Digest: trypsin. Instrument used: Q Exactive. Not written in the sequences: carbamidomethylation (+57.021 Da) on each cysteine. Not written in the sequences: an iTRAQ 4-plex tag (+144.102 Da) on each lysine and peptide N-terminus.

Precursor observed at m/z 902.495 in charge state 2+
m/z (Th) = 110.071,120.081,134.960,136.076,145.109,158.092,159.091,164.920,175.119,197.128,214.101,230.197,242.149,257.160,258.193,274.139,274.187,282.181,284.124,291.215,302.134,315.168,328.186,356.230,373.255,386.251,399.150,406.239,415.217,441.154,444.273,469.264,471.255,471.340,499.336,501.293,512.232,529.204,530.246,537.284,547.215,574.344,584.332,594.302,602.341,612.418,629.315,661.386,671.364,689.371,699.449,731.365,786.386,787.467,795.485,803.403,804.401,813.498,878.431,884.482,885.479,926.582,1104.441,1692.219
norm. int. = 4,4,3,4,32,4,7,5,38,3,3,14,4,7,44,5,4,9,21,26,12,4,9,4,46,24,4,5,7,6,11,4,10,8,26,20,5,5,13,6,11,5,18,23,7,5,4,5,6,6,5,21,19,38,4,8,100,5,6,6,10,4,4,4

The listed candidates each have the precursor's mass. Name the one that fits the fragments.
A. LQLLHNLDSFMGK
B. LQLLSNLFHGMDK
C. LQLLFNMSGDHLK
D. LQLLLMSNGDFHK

Option B. Matching b and y ions: 6 for A, 13 for B, 5 for C and 5 for D.

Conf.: fairly confident
Assignments:
  258.193 b1
  145.109 tag ion
  499.336 b3
  291.215 y1
  386.251 b2
  594.302 y4
  731.365 y5
  230.197 a1
  471.340 a3
  878.431 y6
  441.154 int(HGMD)
  537.284 y3
  406.239 y2
  813.498 b6
  612.418 b4
  699.449 b5
  926.582 b7
  120.081 F immonium
  274.187 y1-NH3
  110.071 H immonium
  315.168 int(LSN)
  795.485 b6-H2O